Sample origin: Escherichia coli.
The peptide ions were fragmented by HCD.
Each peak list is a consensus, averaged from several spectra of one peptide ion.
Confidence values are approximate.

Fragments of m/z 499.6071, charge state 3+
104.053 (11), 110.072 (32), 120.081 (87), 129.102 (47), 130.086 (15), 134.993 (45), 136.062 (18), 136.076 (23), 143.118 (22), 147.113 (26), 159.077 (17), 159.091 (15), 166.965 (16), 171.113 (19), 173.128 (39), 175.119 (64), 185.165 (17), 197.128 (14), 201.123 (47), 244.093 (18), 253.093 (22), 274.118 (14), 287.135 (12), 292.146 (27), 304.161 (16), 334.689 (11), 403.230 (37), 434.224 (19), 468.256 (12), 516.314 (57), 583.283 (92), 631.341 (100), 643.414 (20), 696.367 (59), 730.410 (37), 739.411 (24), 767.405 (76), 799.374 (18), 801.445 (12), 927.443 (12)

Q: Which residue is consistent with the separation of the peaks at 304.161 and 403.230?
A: The interval measures 99.069 and matches valine (V), residue mass 99.068.

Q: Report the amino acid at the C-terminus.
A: Arginine [R].

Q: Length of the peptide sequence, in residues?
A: The peptide is 13 residues long.

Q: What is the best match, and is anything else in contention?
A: PRVDDLAVDLVER (confidence 99%)

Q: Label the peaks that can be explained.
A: 631.341 (y5); 583.283 (b5); 767.405 (b7); 175.119 (y1); 696.367 (b6); 516.314 (y4); 403.230 (y3); 730.410 (y6); 292.146 (b5 2+); 739.411 (a7); 143.118 (internal AV-CO); 171.113 (internal AV); 304.161 (y2); 468.256 (b4); 801.445 (y7); 287.135 (y2-NH3)

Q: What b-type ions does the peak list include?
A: b4, b5, b6 and b7.

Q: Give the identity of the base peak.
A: m/z 631.341, ion y5, the last 5 residues (DLVER), charge 1+.